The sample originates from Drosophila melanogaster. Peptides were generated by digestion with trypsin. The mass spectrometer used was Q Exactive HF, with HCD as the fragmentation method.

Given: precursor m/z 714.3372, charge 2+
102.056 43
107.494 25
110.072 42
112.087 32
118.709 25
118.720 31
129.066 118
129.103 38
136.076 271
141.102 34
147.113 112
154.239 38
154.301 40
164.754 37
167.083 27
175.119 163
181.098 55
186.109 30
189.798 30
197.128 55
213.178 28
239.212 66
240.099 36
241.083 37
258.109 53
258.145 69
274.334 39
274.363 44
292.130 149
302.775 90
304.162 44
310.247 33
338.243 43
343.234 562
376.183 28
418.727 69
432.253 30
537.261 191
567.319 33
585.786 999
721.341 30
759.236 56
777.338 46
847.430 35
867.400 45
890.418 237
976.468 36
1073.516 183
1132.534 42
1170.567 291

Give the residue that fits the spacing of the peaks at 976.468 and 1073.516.
For a gap of 97.048, the match is proline (P), with residue mass 97.053.

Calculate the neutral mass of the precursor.
That works out to 1426.660 Da: (m/z − 1.00728) × 2.

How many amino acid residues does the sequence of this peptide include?
Number of residues: 12.

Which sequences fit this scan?
  EQPPEELTAEER [99%]

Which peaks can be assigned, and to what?
175.12 y1, 304.16 y2, 976.47 y8, 1073.52 y9, 537.26 y9 2+, 1170.57 y10, 585.79 y10 2+, 258.11 b2, 240.10 b2-H2O, 241.08 b2-NH3, 102.06 a1, 112.09 R-NH3 immonium